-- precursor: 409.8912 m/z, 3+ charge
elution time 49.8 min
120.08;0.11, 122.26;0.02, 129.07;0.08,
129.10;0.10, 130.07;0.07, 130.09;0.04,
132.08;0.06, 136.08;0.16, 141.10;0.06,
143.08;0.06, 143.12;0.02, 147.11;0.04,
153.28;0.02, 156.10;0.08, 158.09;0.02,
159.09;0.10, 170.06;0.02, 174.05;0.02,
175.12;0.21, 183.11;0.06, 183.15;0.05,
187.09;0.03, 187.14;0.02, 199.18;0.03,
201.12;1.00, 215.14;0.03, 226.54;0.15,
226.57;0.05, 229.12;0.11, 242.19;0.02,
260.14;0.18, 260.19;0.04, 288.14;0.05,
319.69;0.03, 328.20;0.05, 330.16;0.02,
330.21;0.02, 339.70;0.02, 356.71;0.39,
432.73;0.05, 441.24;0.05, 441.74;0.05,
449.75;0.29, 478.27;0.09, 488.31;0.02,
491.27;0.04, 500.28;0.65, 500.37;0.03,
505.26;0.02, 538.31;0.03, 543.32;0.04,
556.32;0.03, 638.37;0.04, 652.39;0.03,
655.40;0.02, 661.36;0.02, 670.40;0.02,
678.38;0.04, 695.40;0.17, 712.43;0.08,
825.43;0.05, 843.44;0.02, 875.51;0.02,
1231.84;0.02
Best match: DITWGPNIRR
Estimated probability: 70%
Other candidates: DITWGPNLRR (confidence 25%)
Neutral mass: 1226.652 Da
Peak labels (first sequence):
- y1+, 175.12
- y5+, 655.40
- y5++, 328.20
- y6+, 712.43
- y6++, 356.71
- y7++, 449.75
- y8++, 500.28
- b2+, 229.12
- b3+, 330.16
- y1-NH3+, 158.09
- y5-NH3+, 638.37
- y5-NH3++, 319.69
- y6-NH3+, 695.40
- y7-NH3++, 441.24
- y8-H2O++, 491.27
- a2+, 201.12
- int IT-CO, 187.14
- int IT, 215.14
- int TW-CO, 260.14
- int TW, 288.14
- W immonium, 159.09
- y7-NH3++ iso1, 441.74

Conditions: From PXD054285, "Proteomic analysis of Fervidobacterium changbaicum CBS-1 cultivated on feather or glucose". Sample origin: Fervidobacterium changbaicum. The protein sample was treated with trypsin for digestion. Source instrument: Orbitrap Exploris 480.